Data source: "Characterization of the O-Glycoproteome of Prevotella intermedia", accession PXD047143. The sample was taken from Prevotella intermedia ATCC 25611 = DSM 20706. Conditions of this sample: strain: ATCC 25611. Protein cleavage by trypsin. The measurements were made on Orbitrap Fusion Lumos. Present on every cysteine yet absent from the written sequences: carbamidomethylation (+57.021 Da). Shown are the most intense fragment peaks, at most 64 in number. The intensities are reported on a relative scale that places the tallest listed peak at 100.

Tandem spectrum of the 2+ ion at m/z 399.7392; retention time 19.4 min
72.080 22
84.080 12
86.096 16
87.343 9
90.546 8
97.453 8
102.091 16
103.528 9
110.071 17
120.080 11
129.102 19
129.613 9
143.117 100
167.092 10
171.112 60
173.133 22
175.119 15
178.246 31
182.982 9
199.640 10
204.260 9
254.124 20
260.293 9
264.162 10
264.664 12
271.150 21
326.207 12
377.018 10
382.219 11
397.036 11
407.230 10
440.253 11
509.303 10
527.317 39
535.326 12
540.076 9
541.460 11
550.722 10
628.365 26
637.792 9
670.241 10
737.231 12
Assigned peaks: 129.102 -> y1-H2O, 86.096 -> immonium L/I, 84.080 -> immonium K-NH3
Interpretation: KSPPELK (tentative)
Neutral mass: 797.464 Da